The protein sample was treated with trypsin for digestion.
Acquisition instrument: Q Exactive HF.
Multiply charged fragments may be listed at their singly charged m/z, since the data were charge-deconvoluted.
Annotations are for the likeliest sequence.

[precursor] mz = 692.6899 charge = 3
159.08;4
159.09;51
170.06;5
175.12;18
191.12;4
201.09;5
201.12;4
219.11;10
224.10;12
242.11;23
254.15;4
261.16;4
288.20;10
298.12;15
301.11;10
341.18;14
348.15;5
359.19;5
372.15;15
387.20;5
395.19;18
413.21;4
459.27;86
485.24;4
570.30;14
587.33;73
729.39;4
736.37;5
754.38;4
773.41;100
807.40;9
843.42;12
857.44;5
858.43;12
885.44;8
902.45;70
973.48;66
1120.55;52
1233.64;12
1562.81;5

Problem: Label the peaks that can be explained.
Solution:
  175.12 y1
  288.20 y2
  459.27 y4
  587.33 y5
  773.41 y6
  387.20 y6(2+)
  902.45 y7
  973.48 y8
  1120.55 y9
  1233.64 y10
  159.08 b2
  359.19 b4
  843.42 b9
  570.30 y5-NH3
  242.11 b3-H2O
  341.18 b4-H2O
  754.38 b8-H2O
  191.12 int(FA-CO)
  201.09 int(AE)
  201.12 int(TV)
  219.11 int(FA)
  261.16 int(LF)
  301.11 int(NDA)
  348.15 int(FAE)
  372.15 int(NDAA)
  159.09 immonium W

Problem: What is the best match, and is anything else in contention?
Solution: ASTVLNDAALFAEWQGNLR
P(correct): 99%